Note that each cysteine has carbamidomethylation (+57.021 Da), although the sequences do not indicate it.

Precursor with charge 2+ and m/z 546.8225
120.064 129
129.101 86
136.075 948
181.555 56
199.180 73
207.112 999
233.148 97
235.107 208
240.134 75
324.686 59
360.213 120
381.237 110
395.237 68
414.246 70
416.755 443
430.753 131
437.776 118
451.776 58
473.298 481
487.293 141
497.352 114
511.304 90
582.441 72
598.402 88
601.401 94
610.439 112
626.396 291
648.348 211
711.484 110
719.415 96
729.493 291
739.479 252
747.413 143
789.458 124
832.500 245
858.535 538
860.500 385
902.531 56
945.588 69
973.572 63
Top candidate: AYEKRVLIT (prob. 0.99)
Molecular formula: C50H85N13O14
Calculated monoisotopic mass: 1091.6339 Da
Source protein: Secretoglobin family 1D member 1 (SCGB1D1, O95968)
Protein positions: 70-78
Organism: Homo sapiens
Order not shown by the fragments: none
Ions assigned: 120.064 = y1, 136.075 = immonium Y, 207.112 = a2, 233.148 = y2, 235.107 = b2, 414.246 = int EKR, 430.753 = b7++, 487.293 = b8++, 497.352 = int KRVL, 511.304 = y8++, 601.401 = y5, 648.348 = b5, 711.484 = y6-H2O, 719.415 = a6, 729.493 = y6, 747.413 = b6, 832.500 = a7, 858.535 = y7, 860.500 = b7, 945.588 = a8, 973.572 = b8

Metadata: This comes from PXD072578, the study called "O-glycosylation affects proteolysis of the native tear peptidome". Sample source (organism): Homo sapiens. Sample conditions: material: tear fluid; extract: endogenous peptides (10 kDa filtrate). Was there a digestion step? No, the peptides were measured without protease treatment. Which instrument and fragmentation? Orbitrap Eclipse and HCD.